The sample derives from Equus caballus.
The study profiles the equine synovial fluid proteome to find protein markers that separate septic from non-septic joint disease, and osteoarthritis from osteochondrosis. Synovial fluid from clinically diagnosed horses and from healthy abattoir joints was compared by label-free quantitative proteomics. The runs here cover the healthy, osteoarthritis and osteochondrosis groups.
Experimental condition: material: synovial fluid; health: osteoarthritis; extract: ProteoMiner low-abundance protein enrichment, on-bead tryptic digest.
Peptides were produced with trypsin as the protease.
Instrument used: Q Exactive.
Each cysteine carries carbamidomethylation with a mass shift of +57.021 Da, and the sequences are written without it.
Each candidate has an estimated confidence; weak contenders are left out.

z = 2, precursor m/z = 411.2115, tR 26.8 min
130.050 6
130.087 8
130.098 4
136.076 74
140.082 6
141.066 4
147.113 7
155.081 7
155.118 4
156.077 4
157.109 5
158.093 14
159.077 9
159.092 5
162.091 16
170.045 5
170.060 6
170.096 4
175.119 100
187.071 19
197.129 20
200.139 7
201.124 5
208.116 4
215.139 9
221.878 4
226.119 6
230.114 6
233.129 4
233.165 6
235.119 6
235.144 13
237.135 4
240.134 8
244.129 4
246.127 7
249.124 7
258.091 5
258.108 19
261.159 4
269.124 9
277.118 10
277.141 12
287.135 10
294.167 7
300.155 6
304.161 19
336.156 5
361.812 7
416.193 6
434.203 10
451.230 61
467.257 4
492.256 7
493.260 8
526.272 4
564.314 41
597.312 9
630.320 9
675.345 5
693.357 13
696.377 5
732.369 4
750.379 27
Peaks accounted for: 175.12 y1; 304.16 y2; 451.23 y3; 564.31 y4; 693.36 y5; 750.38 y6; 258.11 b3; 157.11 y1-H2O; 158.09 y1-NH3; 287.14 y2-NH3; 434.20 y3-NH3; 675.35 y5-H2O; 732.37 y6-H2O; 230.11 a3; 159.08 int GE-CO; 187.07 int GE; 233.17 int IF-CO; 249.12 int FE-CO; 261.16 int IF; 277.12 int FE; 300.16 int GEI
Best match: AGEIFER (0.99)
Molecular formula: C36H56N10O12
Monoisotopic mass: 820.4079 Da
Mass error: +0.6 ppm
Explained intensity: 52%
Bond coverage: 6 of 6
Source protein: Lactoperoxidase (PXDN, A0A9L0TF86)
Protein positions: 726-732
Precursor neutral mass: 820.408 Da